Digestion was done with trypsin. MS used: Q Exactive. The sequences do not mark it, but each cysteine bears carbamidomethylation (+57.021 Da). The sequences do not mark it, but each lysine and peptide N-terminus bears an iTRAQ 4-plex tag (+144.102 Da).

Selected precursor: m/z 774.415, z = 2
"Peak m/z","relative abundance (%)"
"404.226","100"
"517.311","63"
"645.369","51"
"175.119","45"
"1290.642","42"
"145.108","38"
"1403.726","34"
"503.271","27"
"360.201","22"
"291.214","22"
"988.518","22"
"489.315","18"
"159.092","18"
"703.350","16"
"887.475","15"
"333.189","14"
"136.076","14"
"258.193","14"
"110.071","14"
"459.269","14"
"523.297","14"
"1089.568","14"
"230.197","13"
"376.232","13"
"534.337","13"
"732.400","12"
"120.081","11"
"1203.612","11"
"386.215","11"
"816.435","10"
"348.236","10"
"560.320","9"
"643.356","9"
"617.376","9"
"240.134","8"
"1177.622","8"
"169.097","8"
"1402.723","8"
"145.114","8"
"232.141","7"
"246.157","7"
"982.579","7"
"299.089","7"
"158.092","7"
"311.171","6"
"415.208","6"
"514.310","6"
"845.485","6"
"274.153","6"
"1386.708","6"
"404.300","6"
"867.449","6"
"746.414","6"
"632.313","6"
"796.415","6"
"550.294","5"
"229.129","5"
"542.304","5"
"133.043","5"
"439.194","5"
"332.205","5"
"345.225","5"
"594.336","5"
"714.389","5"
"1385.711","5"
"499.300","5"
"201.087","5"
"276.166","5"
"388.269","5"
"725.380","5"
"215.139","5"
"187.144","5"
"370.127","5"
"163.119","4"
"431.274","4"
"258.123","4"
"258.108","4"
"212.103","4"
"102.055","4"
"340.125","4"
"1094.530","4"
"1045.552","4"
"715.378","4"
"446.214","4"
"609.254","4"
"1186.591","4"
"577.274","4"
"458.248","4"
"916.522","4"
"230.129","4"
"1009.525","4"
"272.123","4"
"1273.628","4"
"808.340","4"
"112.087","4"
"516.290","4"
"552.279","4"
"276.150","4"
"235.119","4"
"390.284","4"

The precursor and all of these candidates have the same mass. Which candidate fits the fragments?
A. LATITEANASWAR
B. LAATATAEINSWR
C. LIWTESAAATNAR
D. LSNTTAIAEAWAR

The answer is LSNTTAIAEAWAR, option D.

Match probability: 0.99
Peak labels:
102.055  imm(E)
112.087  imm(R-NH3)
145.108  tag ion
158.092  y1-NH3+
159.092  imm(W)
175.119  y1+
229.129  y2-NH3+
230.197  a1+
246.157  y2+
258.193  b1+
272.123  int. AEA
345.225  b2+
415.208  y3-NH3+
431.274  a3+
459.269  b3+
503.271  y4+
542.304  b4-H2O+
560.320  b4+
632.313  y5+
643.356  b5-H2O+
703.350  y6+
714.389  b6-H2O+
715.378  b6-NH3+
732.400  b6+
816.435  y7+
845.485  b7+
887.475  y8+
916.522  b8+
988.518  y9+
1089.568  y10+
1186.591  y11-NH3+
1203.612  y11+
1273.628  y12-NH3+
1290.642  y12+